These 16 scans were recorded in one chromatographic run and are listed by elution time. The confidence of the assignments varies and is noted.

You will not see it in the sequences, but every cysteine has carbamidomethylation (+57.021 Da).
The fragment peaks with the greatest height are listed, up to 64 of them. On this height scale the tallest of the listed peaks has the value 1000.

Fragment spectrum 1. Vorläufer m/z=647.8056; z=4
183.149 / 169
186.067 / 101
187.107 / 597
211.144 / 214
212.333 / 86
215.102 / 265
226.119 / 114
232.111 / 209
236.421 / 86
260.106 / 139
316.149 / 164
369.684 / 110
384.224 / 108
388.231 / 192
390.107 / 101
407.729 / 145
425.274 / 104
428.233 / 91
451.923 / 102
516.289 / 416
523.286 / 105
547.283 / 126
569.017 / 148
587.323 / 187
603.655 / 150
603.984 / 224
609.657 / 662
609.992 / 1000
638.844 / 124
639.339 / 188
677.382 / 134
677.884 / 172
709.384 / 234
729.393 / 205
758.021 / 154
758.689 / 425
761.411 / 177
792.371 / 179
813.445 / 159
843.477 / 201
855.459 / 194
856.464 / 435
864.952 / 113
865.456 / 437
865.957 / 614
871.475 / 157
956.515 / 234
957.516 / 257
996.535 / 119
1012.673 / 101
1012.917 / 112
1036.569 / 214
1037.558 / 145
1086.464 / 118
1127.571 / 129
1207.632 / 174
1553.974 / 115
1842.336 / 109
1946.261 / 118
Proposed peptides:
#1 DVTPM(+15.99)DVDDDDPEKKAAAAAGAAAAR selected as M+1, probability 0.90
Backbone bonds with an ion: 8 of 25; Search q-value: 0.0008
Matched peaks: 187.107 [a2]; 215.102 [b2]; 316.149 [b3]; 388.231 [y4]; 451.923 [y15+++]; 516.289 [y6]; 587.323 [y7]; 677.382 [y15++]; 677.884 [y15++ M+1]; 729.393 [y9]; 758.021 [y23+++]; 871.475 [y11]

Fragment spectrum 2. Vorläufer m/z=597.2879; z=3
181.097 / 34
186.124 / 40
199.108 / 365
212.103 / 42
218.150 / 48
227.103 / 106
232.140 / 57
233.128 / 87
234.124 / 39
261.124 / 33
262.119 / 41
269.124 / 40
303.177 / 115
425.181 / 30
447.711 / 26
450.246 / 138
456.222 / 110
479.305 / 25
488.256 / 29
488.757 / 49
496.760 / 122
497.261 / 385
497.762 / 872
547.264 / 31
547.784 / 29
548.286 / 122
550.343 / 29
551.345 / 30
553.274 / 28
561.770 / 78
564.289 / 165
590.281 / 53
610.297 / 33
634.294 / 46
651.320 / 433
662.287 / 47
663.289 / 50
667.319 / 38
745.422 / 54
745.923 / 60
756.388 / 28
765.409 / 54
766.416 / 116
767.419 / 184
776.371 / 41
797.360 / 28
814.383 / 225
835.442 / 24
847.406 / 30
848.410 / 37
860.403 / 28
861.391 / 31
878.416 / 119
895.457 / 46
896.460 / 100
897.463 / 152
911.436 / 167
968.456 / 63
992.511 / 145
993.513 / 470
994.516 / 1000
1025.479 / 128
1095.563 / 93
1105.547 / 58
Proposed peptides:
#1 GKNFYGPGGPYSNFAGR selected as M+1, probability 0.99
Backbone bonds with an ion: 12 of 16; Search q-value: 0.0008
Matched peaks: 186.124 [b2]; 212.103 [internal GPG]; 232.140 [y2]; 269.124 [internal GPGG]; 303.177 [y3]; 425.181 [internal NFY]; 447.711 [y8-NH3++]; 450.246 [y4]; 456.222 [y8++]; 547.264 [y5-NH3]; 553.274 [internal KNFY]; 561.770 [y11++]; 564.289 [y5]; 590.281 [y12++]; 610.297 [b5]; 634.294 [y6-NH3]; 651.320 [y6]; 667.319 [b6]; 797.360 [y7-NH3]; 814.383 [y7]; 860.403 [b9-H2O]; 861.391 [b9-NH3]; 878.416 [b9]; 911.436 [y8]; 968.456 [y9]; 1025.479 [y10]

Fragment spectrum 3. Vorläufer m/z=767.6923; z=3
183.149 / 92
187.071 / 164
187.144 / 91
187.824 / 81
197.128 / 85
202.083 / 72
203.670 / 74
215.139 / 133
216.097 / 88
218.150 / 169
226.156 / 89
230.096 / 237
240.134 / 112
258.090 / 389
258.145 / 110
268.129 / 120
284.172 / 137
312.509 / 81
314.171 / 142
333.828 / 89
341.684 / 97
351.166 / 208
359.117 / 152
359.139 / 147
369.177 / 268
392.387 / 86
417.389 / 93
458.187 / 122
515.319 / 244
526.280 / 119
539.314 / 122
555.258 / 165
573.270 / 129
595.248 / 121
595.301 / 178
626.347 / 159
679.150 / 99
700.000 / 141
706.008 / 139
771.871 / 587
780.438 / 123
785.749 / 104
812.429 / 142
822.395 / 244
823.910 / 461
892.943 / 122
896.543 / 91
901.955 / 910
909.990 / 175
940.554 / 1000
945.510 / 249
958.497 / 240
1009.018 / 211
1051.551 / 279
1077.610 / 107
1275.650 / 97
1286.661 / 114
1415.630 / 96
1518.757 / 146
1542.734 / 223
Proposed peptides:
#1 DAPCTLTPCSFN(+0.98)GVHQPSIAK, probability 0.85
Backbone bonds with an ion: 7 of 20; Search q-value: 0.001
Matched peaks: 187.071 [b2]; 218.150 [y2]; 359.139 [internal PCT]; 515.319 [y5]; 526.280 [y10++]; 573.270 [internal PCTLT]; 626.347 [y6-NH3]; 771.871 [y14++]; 780.438 [y7]; 822.395 [y15++]; 1051.551 [y10]; 1542.734 [y14]

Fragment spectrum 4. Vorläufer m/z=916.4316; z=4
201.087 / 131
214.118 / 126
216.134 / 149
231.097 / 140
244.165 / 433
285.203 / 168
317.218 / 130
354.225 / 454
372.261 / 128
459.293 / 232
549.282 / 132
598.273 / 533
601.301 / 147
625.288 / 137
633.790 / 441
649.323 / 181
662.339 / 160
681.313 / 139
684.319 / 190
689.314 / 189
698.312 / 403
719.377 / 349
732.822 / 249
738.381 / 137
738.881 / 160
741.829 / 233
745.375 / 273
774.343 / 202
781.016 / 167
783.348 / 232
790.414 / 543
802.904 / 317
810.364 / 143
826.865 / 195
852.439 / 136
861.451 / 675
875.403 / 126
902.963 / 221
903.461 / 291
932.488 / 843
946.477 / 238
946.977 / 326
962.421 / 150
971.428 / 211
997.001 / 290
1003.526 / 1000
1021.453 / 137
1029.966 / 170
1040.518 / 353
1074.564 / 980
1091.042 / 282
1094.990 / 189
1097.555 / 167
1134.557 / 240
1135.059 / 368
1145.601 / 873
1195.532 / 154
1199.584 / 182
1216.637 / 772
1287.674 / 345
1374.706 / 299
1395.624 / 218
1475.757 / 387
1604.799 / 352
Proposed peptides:
#1 RKS(+79.97)PLTTESDAESTSTSTVETSAAAAAAAAMESKPK, probability 0.98
Backbone bonds with an ion: 26 of 35
Matched peaks: 201.087 [internal AE]; 214.118 [internal AAA]; 216.134 [internal SK]; 231.097 [internal TE]; 244.165 [y2]; 285.203 [b2]; 354.225 [b3-H3PO4]; 372.261 [y3]; 459.293 [y4]; 549.282 [b10-H3PO4++]; 598.273 [b10++]; 633.790 [b11++]; 649.323 [b12-H3PO4++]; 662.339 [b5]; 689.314 [b12-H2O++]; 698.312 [b12++]; 719.377 [y6]; 732.822 [b13-H2O++]; 738.381 [y16++]; 738.881 [y16++ M+1]; 741.829 [b13++]; 745.375 [b6-H2O]; 783.348 [b14-H2O++]; 790.414 [y7]; 802.904 [y17++]; 826.865 [b15-H2O++]; 852.439 [y18++]; 861.451 [y8]; 902.963 [y19++]; 903.461 [y19++ M+1]; 932.488 [y9]; 946.477 [y20++]; 946.977 [y20++ M+1]; 971.428 [b18-H2O++]; 997.001 [y21++]; 1003.526 [y10]; 1021.453 [b19-NH3++]; 1029.966 [b19++]; 1040.518 [y22++]; 1074.564 [y11]; 1091.042 [y23++]; 1097.555 [b10-H3PO4]; 1134.557 [y24++]; 1135.059 [y24++ M+1]; 1145.601 [y12]; 1195.532 [b10]; 1216.637 [y13]; 1287.674 [y14]; 1374.706 [y15]; 1395.624 [b12]; 1475.757 [y16]; 1604.799 [y17]

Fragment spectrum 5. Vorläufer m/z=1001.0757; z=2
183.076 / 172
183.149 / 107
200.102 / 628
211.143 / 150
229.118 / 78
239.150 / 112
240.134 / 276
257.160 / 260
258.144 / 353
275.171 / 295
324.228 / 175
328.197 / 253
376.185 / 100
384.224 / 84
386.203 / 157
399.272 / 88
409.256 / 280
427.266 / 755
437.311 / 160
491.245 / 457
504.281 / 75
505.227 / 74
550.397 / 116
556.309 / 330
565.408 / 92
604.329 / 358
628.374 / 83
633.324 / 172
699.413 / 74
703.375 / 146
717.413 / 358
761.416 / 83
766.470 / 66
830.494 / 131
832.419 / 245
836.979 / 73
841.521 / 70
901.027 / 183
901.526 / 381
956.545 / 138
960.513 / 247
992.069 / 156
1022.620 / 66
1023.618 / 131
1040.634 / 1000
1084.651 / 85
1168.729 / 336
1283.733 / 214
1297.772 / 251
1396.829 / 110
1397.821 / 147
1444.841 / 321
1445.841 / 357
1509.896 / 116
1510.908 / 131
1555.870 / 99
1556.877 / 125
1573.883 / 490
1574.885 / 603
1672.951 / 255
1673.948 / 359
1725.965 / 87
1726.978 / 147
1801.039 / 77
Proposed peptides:
#1 AQKVEFEKPLILLSEQK selected as M+1, probability 0.99
Backbone bonds with an ion: 12 of 16; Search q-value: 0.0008
Matched peaks: 183.076 [b2-NH3]; 183.149 [internal PL-CO]; 200.102 [b2]; 211.143 [internal PL]; 229.118 [internal VE]; 257.160 [y2-H2O]; 258.144 [y2-NH3]; 275.171 [y2]; 324.228 [internal PLI]; 328.197 [b3]; 376.185 [internal VEF]; 386.203 [y3-H2O]; 399.272 [a4]; 409.256 [b4-H2O]; 427.266 [b4]; 437.311 [internal PLIL]; 491.245 [y4]; 504.281 [internal KVEF]; 505.227 [internal VEFE]; 550.397 [internal PLILL]; 556.309 [b5]; 604.329 [y5]; 703.375 [b6]; 717.413 [y6]; 830.494 [y7]; 832.419 [b7]; 836.979 [y14++]; 901.027 [y15++]; 901.526 [y15++ M+1]; 956.545 [y16-NH3++]; 960.513 [b8]; 992.069 [parent-NH3++]; 1022.620 [y9-H2O]; 1023.618 [y9-H2O M+1]; 1040.634 [y9]; 1168.729 [y10]; 1283.733 [b11]; 1297.772 [y11]; 1396.829 [b12]; 1397.821 [b12 M+1]; 1444.841 [y12]; 1445.841 [y12 M+1]; 1509.896 [b13]; 1510.908 [b13 M+1]; 1555.870 [y13-H2O]; 1556.877 [y13-H2O M+1]; 1573.883 [y13]; 1574.885 [y13 M+1]; 1672.951 [y14]; 1673.948 [y14 M+1]; 1725.965 [b15]; 1726.978 [b15 M+1]; 1801.039 [y15]

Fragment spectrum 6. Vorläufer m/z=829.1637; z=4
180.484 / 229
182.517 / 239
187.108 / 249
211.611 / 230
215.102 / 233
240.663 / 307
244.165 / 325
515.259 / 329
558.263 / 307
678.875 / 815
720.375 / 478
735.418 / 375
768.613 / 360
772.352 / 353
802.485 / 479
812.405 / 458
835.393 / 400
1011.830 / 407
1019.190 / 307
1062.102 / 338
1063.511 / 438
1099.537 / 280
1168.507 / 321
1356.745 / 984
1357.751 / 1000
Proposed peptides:
#1 MKVDFVDVEYSDENTALPAETASQNVALKK selected as M+1, probability 0.60
Matched peaks: 678.875 [y13++]; 720.375 [b6]; 735.418 [y14++]; 835.393 [b7]; 1063.511 [b9]; 1356.745 [y13]; 1357.751 [y13 M+1]

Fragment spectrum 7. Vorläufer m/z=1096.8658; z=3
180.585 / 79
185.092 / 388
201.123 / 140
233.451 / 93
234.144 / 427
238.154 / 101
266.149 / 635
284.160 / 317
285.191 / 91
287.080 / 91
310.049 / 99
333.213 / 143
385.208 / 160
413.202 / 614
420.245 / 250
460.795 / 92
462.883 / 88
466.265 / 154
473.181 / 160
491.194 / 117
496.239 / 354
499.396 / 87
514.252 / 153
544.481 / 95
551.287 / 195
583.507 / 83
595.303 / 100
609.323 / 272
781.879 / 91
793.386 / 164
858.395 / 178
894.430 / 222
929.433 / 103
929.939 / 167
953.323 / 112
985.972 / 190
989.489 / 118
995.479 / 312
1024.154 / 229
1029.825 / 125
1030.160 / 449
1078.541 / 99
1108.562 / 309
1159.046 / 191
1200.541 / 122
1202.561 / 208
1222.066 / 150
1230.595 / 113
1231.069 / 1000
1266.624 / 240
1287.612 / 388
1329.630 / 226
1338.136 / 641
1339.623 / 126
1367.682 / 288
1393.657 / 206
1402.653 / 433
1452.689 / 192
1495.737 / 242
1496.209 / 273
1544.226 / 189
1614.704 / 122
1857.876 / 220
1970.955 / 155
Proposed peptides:
#1 SLPSVETLGSCSVICSDKTGTLTTNQMSVSK selected as M+1, probability 0.99
Backbone bonds with an ion: 20 of 30; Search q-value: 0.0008
Matched peaks: 185.092 [internal PS]; 201.123 [b2]; 234.144 [y2]; 266.149 [internal PSV-H2O]; 284.160 [internal PSV]; 333.213 [y3]; 385.208 [b4]; 413.202 [internal PSVE]; 420.245 [y4]; 466.265 [b5-H2O]; 491.194 [internal CSDK]; 514.252 [internal PSVET]; 551.287 [y5]; 595.303 [b6-H2O]; 793.386 [y7]; 894.430 [y8]; 929.433 [y17++]; 929.939 [y17++ M+1]; 985.972 [y18++]; 995.479 [y9]; 1029.825 [y29+++]; 1030.160 [y29+++ M+1]; 1108.562 [y10]; 1159.046 [y21++]; 1200.541 [b12-H2O]; 1202.561 [y22++]; 1222.066 [y23-H2O++]; 1231.069 [y23++]; 1266.624 [y12]; 1287.612 [y24++]; 1329.630 [y25-NH3++]; 1338.136 [y25++]; 1367.682 [y13]; 1393.657 [y26-H2O++]; 1402.653 [y26++]; 1544.226 [y29++]; 1857.876 [y17]; 1970.955 [y18]

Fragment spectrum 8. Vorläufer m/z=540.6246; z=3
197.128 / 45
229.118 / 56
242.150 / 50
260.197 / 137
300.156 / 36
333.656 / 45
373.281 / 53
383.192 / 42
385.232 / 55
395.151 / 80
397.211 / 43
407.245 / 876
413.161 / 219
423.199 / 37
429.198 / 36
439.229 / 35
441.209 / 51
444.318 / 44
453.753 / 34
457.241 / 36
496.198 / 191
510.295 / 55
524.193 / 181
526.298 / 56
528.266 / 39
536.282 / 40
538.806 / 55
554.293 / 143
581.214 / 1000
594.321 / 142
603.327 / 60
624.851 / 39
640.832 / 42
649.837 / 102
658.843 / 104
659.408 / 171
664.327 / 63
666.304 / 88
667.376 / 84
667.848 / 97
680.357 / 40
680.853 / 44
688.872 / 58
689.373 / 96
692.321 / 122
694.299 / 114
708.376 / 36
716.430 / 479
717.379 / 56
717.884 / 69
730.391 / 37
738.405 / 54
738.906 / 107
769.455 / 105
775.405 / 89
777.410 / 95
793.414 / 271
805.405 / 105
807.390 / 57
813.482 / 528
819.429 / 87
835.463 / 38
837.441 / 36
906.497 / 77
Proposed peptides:
#1 AAVEEGILPGGGTALIK with an aluminium ion in place of three protons (+23.958 Da) (unlocalised), probability 0.90
Matched peaks: 242.150 [b3]; 260.197 [y2]; 300.156 [internal EGI]; 373.281 [y3]; 395.151 [b4]; 407.245 [y9++]; 441.209 [internal PGGGTA]; 444.318 [y4]; 496.198 [a5]; 524.193 [b5]; 581.214 [b6]; 659.408 [y7]; 666.304 [a7]; 680.853 [y14-H2O++]; 694.299 [b7]; 716.430 [y8]; 730.391 [y15-H2O++]; 807.390 [b8]; 813.482 [y9]

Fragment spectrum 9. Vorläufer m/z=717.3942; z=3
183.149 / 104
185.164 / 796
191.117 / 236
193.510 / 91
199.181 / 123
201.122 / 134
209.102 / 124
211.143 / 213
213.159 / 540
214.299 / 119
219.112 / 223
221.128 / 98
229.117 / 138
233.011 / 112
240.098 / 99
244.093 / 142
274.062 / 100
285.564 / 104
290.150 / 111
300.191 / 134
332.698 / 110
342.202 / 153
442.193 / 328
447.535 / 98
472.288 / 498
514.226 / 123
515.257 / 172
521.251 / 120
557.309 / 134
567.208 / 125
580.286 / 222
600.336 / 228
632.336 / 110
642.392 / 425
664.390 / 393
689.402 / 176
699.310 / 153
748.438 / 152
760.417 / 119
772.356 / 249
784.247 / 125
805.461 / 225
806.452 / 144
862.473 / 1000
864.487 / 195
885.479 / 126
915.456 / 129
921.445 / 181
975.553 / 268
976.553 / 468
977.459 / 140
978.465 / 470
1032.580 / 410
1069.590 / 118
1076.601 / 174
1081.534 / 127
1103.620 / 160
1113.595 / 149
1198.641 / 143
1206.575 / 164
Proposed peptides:
#1 VISAASSGASTIAGLGYGLPLSR selected as M+2, probability 0.90
Backbone bonds with an ion: 9 of 22; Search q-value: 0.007
Matched peaks: 185.164 [a2]; 213.159 [b2]; 300.191 [b3]; 472.288 [y4]; 600.336 [y12-NH3++]; 642.392 [y6]; 805.461 [y7]; 862.473 [y8]; 975.553 [y9]; 976.553 [y9 M+1]; 1032.580 [y10]; 1103.620 [y11]

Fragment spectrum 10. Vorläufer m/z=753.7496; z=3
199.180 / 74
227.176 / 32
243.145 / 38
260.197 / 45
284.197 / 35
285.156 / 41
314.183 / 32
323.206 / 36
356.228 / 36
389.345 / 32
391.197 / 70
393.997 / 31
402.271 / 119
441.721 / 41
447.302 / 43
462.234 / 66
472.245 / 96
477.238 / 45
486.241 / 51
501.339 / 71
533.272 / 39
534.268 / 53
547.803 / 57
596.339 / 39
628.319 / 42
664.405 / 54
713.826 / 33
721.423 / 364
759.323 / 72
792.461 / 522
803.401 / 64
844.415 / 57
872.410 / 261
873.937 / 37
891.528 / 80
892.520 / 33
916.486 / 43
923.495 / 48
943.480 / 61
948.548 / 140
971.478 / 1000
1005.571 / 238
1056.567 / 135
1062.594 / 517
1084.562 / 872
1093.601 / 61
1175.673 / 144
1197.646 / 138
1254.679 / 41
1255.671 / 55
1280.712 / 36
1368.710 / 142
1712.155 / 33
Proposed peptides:
#1 ATEADRDLVIIGGGVAGYVAAIK, probability 0.99
Backbone bonds with an ion: 14 of 22; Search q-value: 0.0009; Peptide ends: one end was not made by the enzyme
Matched peaks: 199.180 [internal II-CO]; 227.176 [internal II]; 260.197 [y2]; 284.197 [internal IIG]; 285.156 [internal IGGG]; 391.197 [internal VAGY]; 402.271 [y4]; 477.238 [b9-H2O++]; 486.241 [b9++]; 501.339 [y5]; 534.268 [b10-NH3++]; 664.405 [y6]; 721.423 [y7]; 759.323 [b7]; 792.461 [y8]; 844.415 [a8]; 872.410 [b8]; 891.528 [y9]; 943.480 [a9]; 948.548 [y10]; 971.478 [b9]; 1005.571 [y11]; 1056.567 [a10]; 1062.594 [y12]; 1084.562 [b10]; 1175.673 [y13]; 1197.646 [b11]; 1368.710 [b14]

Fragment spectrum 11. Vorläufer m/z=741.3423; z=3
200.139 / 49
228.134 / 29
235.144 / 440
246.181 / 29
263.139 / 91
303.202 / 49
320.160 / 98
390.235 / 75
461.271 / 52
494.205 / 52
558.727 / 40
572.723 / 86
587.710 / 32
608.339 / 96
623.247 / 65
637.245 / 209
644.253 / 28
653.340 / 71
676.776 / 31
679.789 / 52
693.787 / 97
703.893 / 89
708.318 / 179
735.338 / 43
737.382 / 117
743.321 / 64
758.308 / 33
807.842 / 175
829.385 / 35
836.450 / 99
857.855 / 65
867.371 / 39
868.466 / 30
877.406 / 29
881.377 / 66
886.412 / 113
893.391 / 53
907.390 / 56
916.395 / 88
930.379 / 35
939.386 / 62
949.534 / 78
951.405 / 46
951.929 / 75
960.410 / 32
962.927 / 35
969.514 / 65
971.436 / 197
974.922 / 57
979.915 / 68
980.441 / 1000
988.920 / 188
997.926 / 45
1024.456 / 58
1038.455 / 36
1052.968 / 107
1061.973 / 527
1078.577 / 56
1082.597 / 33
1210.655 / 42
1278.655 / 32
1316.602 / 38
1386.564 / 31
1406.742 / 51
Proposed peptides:
#1 VYGMNNVQAEELVEFASGVK and a calcium ion in place of two protons (+37.947 Da), position not fixed by the fragments, probability 0.90
Matched peaks: 200.139 [internal VQ-CO]; 228.134 [internal VQ]; 235.144 [a2]; 246.181 [y2]; 263.139 [b2]; 303.202 [y3]; 320.160 [b3]; 390.235 [y4]; 461.271 [y5]; 608.339 [y6]; 708.318 [y19+++]; 735.338 [parent-H2O+++]; 737.382 [y7]; 829.385 [y15++]; 836.450 [y8]; 877.406 [y16-H2O++]; 886.412 [y16++]; 949.534 [y9]; 951.929 [y17++]; 971.436 [y18-H2O++]; 980.441 [y18++]; 1052.968 [y19-H2O++]; 1061.973 [y19++]; 1078.577 [y10]; 1316.602 [y12]; 1386.564 [b12]

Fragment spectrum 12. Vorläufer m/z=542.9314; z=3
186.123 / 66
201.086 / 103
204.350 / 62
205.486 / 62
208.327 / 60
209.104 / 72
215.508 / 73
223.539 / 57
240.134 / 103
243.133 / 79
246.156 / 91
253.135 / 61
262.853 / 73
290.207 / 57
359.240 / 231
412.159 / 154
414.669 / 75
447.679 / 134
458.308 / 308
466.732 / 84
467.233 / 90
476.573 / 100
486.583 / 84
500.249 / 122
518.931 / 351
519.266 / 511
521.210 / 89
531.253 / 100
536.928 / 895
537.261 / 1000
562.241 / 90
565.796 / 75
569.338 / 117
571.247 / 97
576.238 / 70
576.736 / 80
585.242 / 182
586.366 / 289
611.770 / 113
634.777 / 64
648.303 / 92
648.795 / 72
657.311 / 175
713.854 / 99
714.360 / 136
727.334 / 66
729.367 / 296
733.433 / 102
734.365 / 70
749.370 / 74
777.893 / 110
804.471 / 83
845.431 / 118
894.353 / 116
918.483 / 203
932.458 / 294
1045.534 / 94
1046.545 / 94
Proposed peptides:
#1 EAINVEEAFQVIAR + a calcium ion in place of two protons (+37.947 Da) (site open), probability 0.90
Matched peaks: 201.086 [b2]; 246.156 [y2]; 359.240 [y3]; 458.308 [y4]; 536.928 [parent-H2O+++]; 537.261 [parent-NH3+++]; 569.338 [y5-NH3]; 586.366 [y5]; 648.303 [y11-H2O++]; 648.795 [y11-NH3++]; 657.311 [y11++]; 713.854 [y12++]; 714.360 [y12++ M+1]; 733.433 [y6]; 749.370 [y13++]; 804.471 [y7]; 894.353 [b8]

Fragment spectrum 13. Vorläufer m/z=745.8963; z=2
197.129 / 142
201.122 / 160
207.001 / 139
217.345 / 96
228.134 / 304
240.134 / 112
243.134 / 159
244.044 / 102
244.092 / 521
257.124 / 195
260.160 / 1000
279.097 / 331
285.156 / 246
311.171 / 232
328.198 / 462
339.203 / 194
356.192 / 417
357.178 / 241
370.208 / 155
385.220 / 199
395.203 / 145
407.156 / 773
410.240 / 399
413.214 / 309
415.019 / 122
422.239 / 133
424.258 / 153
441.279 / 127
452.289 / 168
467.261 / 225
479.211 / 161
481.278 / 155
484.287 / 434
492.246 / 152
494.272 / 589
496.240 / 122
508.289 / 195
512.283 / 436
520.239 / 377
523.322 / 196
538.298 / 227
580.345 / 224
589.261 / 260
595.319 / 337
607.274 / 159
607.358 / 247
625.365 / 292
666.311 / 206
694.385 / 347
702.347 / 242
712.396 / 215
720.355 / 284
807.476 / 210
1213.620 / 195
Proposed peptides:
#1 GVAGAGVLSIYDQLQ, probability 0.99
Backbone bonds with an ion: 9 of 14; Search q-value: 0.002; Peptide ends: one end was not made by the enzyme
Matched peaks: 228.134 [b3]; 243.134 [y2-NH3]; 257.124 [internal AGAG]; 260.160 [y2]; 285.156 [b4]; 328.198 [a5]; 356.192 [b5]; 357.178 [internal DQL]; 370.208 [y3-H2O]; 385.220 [a6]; 395.203 [b6-H2O]; 407.156 [internal YDQ]; 413.214 [b6]; 479.211 [internal SIYD]; 484.287 [a7]; 494.272 [b7-H2O]; 512.283 [b7]; 520.239 [internal IYDQ]; 607.358 [b8-H2O]; 625.365 [b8]; 666.311 [y5]; 694.385 [b9-H2O]; 712.396 [b9]; 807.476 [b10-H2O]; 1213.620 [b13-H2O]

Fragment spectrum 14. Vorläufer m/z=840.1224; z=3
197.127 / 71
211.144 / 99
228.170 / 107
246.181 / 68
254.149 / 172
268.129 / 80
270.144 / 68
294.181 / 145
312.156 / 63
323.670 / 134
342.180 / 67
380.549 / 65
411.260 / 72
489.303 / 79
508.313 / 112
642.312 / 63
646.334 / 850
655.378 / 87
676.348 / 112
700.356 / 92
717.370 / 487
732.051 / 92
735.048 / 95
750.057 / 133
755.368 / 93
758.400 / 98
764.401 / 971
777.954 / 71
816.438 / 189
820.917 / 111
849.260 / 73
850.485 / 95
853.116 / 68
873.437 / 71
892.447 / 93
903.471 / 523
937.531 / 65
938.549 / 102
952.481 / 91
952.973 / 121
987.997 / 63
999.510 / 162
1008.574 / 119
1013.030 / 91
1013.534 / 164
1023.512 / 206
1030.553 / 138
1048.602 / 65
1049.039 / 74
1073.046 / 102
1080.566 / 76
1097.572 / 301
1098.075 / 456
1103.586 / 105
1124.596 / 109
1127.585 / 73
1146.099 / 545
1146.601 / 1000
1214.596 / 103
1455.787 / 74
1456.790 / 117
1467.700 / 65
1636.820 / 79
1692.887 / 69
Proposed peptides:
#1 VKPPVTLFGLDGTYATALYTAAVK + a sodium ion in place of a proton (+21.982 Da) (site open), probability 0.40
Matched peaks: 211.144 [b2-NH3]; 228.170 [b2]; 246.181 [y2]; 489.303 [y5]; 732.051 [y21+++]; 764.401 [y22+++]; 892.447 [y17++]; 937.531 [y9]; 999.510 [y19++]; 1008.574 [y10]; 1049.039 [y20++]; 1097.572 [y21++]; 1098.075 [y21++ M+1]; 1146.099 [y22++]; 1146.601 [y22++ M+1]; 1636.820 [y16]

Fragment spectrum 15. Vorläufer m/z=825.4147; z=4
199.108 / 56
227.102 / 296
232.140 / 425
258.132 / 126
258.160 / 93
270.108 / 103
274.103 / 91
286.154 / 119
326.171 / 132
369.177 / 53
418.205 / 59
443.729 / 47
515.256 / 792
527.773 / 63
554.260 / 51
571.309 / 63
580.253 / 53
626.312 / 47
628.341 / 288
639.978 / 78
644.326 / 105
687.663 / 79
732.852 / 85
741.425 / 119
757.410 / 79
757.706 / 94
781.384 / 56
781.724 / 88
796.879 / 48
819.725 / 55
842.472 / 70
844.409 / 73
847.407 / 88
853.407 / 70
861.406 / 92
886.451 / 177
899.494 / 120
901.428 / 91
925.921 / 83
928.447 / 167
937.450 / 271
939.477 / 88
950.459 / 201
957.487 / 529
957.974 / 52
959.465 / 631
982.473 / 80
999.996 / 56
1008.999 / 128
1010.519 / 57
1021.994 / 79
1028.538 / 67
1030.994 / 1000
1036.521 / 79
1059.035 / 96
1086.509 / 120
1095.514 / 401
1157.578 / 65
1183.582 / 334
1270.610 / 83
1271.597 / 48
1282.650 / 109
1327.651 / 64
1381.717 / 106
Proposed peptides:
#1 DGTLKEIEAPEVVPGDILQVEEGTIIPADGR + a calcium ion in place of two protons (+37.947 Da) (site open), probability 0.90
Matched peaks: 199.108 [internal PE-CO]; 227.102 [internal PE]; 232.140 [y2]; 258.132 [y5++]; 274.103 [b3]; 326.171 [internal PEV]; 369.177 [b4-H2O]; 418.205 [y4]; 443.729 [b8++]; 515.256 [y5]; 527.773 [b10++]; 626.312 [b6-H2O]; 628.341 [y6]; 644.326 [b6]; 741.425 [y7]; 757.410 [b7]; 842.472 [y8]; 886.451 [b8]; 899.494 [y9]; 901.428 [b17++]; 939.477 [b9-H2O]; 950.459 [y18-H2O++]; 957.487 [b9]; 957.974 [b18++]; 959.465 [y18++]; 999.996 [y19-H2O++]; 1008.999 [y19++]; 1010.519 [y10-H2O]; 1021.994 [b19++]; 1028.538 [y10]; 1036.521 [b10-H2O]; 1157.578 [y11]; 1183.582 [b11]; 1270.610 [b24-H2O++]; 1282.650 [b12]; 1327.651 [b25-NH3++]; 1381.717 [b13]

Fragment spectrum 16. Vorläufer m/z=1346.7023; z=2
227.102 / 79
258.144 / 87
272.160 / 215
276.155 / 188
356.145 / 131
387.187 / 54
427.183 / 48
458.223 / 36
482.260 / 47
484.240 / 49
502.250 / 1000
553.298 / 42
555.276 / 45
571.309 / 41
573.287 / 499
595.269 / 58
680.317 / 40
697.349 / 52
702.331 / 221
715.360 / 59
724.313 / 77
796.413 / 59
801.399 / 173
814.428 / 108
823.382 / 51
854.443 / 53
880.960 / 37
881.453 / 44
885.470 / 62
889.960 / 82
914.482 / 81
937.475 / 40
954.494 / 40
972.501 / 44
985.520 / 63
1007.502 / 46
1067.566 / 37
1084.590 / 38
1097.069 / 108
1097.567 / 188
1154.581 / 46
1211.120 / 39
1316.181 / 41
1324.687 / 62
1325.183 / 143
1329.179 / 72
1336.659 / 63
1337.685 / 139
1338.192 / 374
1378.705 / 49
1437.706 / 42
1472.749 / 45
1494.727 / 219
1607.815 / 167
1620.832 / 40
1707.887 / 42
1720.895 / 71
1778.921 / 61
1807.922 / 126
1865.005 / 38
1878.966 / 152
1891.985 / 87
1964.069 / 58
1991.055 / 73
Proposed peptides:
#1 TGLIDASGVASLLGTTEVAIVEAPEEK and a sodium ion in place of a proton (+21.982 Da), position not fixed by the fragments, probability 0.90
Matched peaks: 227.102 [internal PE]; 258.144 [y2-H2O]; 272.160 [b3]; 276.155 [y2]; 356.145 [internal PEE]; 387.187 [y3-H2O]; 427.183 [internal EAPE]; 482.260 [b5-H2O]; 484.240 [y4-H2O]; 502.250 [y4]; 553.298 [b6-H2O]; 555.276 [y5-H2O]; 571.309 [b6]; 573.287 [y5]; 697.349 [b8-H2O]; 702.331 [y6]; 715.360 [b8]; 796.413 [b9-H2O]; 801.399 [y7]; 814.428 [b9]; 885.470 [b10]; 914.482 [y8]; 954.494 [b11-H2O]; 972.501 [b11]; 985.520 [y9]; 1067.566 [b12-H2O]; 1084.590 [y10]; 1097.069 [y22++]; 1097.567 [y22++ M+1]; 1154.581 [y23++]; 1211.120 [y24++]; 1336.659 [y12]; 1337.685 [parent-H2O++]; 1338.192 [parent-NH3++]; 1437.706 [y13]; 1494.727 [y14]; 1607.815 [y15]; 1707.887 [b18]; 1720.895 [y16]; 1778.921 [b19]; 1807.922 [y17]; 1878.966 [y18]; 1891.985 [b20]; 1991.055 [b21]

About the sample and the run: The origin of the sample is Thermochaetoides thermophila. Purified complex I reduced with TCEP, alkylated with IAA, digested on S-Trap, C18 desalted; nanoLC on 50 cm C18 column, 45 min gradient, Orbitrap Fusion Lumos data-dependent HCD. The sample: material: purified mitochondrial complex I. The protease used was trypsin. Mass spectrometer Orbitrap Fusion Lumos, fragmentation HCD.